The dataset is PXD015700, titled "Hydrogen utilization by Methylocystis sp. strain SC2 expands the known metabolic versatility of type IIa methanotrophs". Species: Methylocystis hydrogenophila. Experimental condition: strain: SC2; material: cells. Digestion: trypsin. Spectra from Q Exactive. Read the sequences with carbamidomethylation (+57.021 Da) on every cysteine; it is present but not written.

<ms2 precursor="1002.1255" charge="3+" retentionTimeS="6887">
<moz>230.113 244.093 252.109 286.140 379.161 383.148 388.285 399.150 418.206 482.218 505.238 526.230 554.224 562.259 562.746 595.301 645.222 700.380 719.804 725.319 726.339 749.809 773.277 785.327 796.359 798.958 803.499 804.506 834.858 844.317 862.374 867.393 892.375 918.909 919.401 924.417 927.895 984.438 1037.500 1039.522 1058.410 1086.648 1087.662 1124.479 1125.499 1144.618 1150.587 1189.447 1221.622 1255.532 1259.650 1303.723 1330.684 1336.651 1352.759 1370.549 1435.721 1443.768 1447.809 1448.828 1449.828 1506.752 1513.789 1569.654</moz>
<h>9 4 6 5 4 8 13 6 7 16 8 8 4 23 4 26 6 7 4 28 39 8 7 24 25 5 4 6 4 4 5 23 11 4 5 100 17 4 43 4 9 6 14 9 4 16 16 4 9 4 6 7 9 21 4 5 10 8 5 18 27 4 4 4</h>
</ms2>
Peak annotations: int(DQ) = 244.093, b2 = 252.109, int(AVD) = 286.140, int(AYGS) = 379.161, b3 = 383.148, int(PDAD) = 399.150, y4 = 418.206, b4 = 482.218, y5 = 505.238, y6 = 562.259, b10^2 = 562.746, b5 = 595.301, int(PDADMD) = 645.222, y7 = 725.319, b6 = 726.339, b13^2 = 749.809, b14^2 = 785.327, y8 = 796.359, b15^2 = 834.858, y9 = 867.393, b16^2 = 892.375, y10 = 924.417, b17^2 = 927.895, b18^2 = 984.438, y11 = 1037.500, b10 = 1124.479, y12 = 1150.587, y13 = 1221.622, b11 = 1255.532, y14 = 1336.651, b12 = 1370.549, y15 = 1435.721, y16 = 1506.752, b14 = 1569.654
Call: NHMVIMPDADMDQAVDALIGAAYGSGGER
Chance of being right: 99%
Next best: none found
Mods: none
Monoisotopic mass: 3003.3525 Da
Precursor error: +0.7 ppm
Intensity explained: 70%
Cleavages seen: 21 of 28
Observed mass: 3003.355 Da